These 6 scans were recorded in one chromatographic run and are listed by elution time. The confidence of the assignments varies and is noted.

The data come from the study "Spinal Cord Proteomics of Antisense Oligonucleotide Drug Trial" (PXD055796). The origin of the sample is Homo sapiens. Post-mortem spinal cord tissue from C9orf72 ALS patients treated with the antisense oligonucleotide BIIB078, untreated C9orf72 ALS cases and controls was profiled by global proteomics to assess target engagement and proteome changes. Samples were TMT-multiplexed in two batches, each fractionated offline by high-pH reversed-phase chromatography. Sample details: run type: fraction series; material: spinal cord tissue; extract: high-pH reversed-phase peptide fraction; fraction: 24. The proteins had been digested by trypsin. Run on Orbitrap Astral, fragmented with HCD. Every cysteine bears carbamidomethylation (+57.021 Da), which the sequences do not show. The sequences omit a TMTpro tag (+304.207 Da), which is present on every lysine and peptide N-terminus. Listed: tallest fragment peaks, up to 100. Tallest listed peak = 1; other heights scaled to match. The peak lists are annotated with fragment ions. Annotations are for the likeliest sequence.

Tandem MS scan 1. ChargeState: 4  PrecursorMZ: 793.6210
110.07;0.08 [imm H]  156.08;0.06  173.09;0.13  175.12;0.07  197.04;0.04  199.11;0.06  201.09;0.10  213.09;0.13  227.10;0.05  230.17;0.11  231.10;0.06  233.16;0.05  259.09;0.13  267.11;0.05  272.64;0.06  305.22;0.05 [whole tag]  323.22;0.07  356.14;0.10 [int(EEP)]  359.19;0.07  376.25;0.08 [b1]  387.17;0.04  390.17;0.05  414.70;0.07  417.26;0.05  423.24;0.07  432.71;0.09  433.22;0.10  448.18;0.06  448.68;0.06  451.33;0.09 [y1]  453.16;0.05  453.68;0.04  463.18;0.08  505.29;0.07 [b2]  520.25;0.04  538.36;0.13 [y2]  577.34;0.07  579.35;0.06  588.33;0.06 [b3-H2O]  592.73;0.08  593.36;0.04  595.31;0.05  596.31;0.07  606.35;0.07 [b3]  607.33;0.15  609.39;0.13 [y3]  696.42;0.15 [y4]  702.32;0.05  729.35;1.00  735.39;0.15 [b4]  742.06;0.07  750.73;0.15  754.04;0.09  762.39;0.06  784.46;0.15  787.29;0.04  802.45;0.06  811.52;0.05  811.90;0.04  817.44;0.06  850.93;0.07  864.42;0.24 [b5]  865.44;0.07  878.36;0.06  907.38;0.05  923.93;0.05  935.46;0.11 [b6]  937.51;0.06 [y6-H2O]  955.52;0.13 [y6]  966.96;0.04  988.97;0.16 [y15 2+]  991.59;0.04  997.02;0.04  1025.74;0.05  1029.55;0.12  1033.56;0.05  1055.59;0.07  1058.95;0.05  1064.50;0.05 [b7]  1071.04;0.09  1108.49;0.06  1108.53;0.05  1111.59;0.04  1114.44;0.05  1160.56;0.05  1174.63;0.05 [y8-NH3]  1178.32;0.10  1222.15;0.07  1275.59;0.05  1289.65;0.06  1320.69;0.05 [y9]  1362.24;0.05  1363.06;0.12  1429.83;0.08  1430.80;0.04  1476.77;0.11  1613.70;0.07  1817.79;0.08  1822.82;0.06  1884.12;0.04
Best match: AETEEAEEPEEDGEEHVCVSASK as its M+2 isotope [99%]

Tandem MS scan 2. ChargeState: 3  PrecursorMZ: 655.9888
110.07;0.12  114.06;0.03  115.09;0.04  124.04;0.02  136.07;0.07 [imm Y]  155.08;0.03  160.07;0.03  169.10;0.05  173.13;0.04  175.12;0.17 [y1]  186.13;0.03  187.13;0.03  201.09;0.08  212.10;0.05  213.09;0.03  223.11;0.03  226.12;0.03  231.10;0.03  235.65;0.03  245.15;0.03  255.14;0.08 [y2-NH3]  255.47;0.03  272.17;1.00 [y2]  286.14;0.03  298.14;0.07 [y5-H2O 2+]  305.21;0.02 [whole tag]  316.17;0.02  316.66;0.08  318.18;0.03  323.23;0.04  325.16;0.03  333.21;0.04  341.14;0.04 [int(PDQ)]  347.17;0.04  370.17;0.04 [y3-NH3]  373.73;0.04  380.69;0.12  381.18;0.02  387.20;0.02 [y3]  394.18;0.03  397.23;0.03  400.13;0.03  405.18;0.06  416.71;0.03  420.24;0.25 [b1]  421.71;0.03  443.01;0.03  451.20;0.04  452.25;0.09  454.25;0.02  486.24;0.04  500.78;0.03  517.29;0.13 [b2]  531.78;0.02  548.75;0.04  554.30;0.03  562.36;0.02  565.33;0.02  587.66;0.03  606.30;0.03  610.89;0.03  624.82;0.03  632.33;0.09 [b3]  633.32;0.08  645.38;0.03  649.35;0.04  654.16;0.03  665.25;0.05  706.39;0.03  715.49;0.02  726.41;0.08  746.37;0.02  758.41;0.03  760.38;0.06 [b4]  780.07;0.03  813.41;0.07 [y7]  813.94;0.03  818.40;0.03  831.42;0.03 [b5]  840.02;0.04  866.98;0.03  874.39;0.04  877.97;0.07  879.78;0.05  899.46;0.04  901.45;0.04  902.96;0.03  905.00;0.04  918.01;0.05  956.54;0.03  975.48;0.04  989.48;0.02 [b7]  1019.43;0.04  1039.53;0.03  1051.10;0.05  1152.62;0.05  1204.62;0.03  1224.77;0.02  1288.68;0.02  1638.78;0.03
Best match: DPDQAASYTVEPDPR as its M+1 isotope [99%]

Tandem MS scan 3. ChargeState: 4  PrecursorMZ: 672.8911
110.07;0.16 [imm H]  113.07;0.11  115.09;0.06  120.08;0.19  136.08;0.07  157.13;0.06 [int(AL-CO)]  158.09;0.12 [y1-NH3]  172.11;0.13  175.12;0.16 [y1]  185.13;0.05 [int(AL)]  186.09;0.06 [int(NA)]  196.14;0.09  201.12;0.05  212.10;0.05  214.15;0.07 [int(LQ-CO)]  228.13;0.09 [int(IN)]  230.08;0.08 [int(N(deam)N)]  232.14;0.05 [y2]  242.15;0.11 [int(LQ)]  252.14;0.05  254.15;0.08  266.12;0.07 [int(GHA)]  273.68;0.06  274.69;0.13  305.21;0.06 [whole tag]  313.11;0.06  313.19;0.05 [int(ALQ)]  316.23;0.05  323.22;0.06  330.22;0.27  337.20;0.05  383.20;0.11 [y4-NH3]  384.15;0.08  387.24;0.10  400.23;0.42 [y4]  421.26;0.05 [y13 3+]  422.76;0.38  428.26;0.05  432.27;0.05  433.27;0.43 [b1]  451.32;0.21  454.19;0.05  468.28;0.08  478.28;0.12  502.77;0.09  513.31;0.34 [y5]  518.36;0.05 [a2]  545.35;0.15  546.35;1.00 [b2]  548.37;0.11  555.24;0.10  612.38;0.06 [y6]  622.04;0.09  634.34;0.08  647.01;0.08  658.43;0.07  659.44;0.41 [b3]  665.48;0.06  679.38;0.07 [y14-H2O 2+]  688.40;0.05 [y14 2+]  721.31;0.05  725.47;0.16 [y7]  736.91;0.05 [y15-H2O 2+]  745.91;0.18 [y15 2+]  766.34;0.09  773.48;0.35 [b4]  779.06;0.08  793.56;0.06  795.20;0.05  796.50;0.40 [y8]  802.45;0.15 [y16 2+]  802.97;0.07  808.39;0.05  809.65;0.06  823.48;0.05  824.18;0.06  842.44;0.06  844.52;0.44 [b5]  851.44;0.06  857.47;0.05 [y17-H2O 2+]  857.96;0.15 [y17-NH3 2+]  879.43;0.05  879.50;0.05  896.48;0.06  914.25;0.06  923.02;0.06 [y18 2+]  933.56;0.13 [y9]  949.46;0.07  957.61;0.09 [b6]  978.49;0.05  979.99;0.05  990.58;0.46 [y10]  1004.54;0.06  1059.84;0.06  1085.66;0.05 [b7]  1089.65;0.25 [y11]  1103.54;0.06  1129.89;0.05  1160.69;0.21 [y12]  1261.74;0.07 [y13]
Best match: QLINALQIN(deam)NTAVGHALVLPAGR [70%]; or QLINALQINN(deam)TAVGHALVLPAGR [20%]

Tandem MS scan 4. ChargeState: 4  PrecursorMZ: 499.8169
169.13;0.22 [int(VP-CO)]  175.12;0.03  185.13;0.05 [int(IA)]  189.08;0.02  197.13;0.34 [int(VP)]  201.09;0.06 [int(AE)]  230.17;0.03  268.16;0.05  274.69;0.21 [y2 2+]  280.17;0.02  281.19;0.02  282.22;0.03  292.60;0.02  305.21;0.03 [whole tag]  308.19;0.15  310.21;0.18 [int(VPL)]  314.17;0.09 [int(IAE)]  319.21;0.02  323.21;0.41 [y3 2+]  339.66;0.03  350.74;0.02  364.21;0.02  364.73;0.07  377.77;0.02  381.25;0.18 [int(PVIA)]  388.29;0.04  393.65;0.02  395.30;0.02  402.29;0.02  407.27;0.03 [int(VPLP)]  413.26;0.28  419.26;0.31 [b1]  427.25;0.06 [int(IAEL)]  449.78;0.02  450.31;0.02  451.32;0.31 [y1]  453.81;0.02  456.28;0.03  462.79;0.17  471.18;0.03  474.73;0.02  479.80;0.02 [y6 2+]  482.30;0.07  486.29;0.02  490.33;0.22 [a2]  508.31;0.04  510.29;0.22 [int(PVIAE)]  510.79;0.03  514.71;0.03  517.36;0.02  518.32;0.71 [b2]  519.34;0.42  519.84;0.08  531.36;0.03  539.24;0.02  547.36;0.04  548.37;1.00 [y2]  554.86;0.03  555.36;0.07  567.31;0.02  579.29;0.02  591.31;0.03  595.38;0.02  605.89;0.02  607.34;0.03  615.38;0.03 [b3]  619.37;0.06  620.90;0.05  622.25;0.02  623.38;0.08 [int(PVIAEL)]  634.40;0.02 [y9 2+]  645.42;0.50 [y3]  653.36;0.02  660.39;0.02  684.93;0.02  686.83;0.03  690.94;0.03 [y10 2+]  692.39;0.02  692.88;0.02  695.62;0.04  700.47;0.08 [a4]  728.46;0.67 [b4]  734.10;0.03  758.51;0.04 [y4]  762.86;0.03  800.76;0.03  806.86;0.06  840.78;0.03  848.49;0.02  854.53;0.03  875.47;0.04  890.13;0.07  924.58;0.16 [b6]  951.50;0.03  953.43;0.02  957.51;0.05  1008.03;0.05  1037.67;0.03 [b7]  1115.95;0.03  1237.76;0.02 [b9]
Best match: NVPLPVIAELPPK as its M+1 isotope [99%]

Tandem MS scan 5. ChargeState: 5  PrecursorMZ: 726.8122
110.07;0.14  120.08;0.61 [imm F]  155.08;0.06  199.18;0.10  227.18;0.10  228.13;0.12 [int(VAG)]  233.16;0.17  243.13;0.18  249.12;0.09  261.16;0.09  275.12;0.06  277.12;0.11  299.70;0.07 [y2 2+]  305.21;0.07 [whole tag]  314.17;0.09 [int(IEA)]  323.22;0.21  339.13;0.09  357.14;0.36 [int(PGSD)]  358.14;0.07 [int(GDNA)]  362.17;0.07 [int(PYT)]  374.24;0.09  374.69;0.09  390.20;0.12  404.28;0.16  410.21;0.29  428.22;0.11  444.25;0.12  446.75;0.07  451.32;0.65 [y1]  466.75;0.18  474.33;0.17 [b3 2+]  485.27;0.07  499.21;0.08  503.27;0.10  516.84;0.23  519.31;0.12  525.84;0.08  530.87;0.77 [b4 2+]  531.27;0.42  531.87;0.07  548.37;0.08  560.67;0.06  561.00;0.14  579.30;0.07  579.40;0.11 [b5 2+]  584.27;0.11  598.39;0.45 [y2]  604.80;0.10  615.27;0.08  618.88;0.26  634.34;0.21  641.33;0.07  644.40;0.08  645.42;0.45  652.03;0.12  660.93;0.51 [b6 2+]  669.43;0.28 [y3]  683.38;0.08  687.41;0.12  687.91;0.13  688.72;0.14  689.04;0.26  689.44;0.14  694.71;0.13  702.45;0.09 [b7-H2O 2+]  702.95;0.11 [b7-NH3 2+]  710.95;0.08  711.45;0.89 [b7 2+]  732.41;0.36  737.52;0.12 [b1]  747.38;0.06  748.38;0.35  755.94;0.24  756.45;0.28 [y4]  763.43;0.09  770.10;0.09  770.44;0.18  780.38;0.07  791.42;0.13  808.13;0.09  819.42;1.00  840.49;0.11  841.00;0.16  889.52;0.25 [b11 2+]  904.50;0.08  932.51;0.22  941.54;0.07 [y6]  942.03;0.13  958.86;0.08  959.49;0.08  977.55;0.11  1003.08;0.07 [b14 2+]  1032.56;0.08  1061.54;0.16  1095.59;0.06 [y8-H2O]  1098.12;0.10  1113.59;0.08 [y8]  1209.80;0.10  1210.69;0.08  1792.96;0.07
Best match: KPLLPYTPGSDVAGVIEAVGDNASAFK as its M+1 isotope [99%]

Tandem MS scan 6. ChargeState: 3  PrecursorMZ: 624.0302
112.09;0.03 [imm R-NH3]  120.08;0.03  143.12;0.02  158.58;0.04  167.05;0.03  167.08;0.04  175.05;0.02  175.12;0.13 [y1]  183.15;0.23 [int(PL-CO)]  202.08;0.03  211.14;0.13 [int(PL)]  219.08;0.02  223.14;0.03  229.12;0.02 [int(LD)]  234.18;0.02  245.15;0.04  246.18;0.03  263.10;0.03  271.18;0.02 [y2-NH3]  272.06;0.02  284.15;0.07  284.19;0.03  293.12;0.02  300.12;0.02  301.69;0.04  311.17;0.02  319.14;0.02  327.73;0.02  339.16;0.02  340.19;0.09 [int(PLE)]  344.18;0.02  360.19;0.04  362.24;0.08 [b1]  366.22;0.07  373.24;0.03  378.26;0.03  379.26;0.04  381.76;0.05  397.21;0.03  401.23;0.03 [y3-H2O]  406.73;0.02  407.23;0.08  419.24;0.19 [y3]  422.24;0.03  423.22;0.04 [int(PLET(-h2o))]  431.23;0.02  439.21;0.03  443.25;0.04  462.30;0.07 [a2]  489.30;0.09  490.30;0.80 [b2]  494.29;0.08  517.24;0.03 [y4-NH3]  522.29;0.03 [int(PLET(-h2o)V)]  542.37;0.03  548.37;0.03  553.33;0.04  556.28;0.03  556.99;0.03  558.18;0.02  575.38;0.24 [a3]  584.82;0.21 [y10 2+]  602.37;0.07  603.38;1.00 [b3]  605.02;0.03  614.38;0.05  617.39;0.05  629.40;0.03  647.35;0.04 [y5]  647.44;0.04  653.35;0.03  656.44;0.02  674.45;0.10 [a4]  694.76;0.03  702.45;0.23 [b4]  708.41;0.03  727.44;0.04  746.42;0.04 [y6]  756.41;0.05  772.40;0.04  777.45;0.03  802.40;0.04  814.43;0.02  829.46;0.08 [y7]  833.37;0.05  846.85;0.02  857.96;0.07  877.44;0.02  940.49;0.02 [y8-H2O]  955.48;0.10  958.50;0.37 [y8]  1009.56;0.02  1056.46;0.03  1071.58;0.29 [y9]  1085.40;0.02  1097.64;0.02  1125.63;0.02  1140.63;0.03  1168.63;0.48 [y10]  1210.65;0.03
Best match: GQLVPLET(-h2o)VLDMLR [85%]; or another sequence or form [15%]